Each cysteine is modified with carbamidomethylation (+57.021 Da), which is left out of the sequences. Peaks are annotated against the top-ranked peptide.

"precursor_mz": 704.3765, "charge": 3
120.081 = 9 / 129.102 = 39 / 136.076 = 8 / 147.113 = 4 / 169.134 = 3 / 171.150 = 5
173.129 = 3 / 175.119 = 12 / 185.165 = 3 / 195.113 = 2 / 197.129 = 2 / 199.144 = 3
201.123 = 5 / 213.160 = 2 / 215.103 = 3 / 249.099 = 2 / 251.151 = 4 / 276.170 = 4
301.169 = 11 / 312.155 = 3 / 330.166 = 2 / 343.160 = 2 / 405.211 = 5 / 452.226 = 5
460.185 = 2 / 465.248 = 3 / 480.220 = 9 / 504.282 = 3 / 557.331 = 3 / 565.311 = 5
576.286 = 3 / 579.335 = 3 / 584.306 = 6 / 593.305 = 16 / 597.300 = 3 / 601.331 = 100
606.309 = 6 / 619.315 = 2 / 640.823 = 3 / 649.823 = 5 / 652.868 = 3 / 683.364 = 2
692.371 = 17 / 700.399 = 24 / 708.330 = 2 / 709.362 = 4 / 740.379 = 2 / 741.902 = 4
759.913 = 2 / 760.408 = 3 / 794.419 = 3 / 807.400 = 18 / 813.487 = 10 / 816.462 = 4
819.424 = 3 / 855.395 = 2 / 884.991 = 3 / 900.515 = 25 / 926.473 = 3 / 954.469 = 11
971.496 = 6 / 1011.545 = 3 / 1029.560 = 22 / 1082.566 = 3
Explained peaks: [(175.119, "y1 +R"), (405.211, "y3 +TE"), (504.282, "y4 +V"), (601.331, "y5 +P"), (301.169, "y5²⁺"), (700.399, "y6 +V"), (813.487, "y7 +L"), (900.515, "y8 +S"), (1029.560, "y9 +E"), (579.335, "y10²⁺ +K"), (652.868, "y11²⁺ +F"), (759.913, "y13²⁺ +VD"), (816.462, "y14²⁺ +L"), (884.991, "y15²⁺ +H"), (215.103, "b2 +VD"), (343.160, "b3 +Q"), (480.220, "b4 +H"), (593.305, "b5 +L"), (692.371, "b6 +V"), (807.400, "b7 +D"), (954.469, "b8 +F"), (1082.566, "b9 +K"), (606.309, "b10²⁺ +E"), (649.823, "b11²⁺ +S"), (584.306, "y5-NH3"), (1011.545, "y9-H2O"), (597.300, "b10-H2O²⁺"), (640.823, "b11-H2O²⁺"), (452.226, "a4"), (565.311, "a5"), (926.473, "a8"), (169.134, "int(VP-CO)"), (173.129, "int(SL-CO)"), (185.165, "int(LV-CO)"), (197.129, "int(VP)"), (201.123, "int(SL)"), (213.160, "int(LV)"), (251.151, "int(HL)"), (276.170, "int(FK)"), (312.155, "int(ESL-H2O)"), (330.166, "int(ESL)"), (465.248, "int(HLVD)"), (120.081, "imm F"), (760.408, "y13²⁺ 13C")]
Peptide: VDQHLVDFKESLVPVTER
Confidence: 99%
PTMs: none
Share of listed intensity explained: 79%
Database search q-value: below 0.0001
Neutral mass: 2110.108 Da

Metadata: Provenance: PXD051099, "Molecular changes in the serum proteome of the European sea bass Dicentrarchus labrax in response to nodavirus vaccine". Sample organism: Dicentrarchus labrax. Proteins were cut into peptides with trypsin. The experiment used Orbitrap Exploris 480 as its mass spectrometer.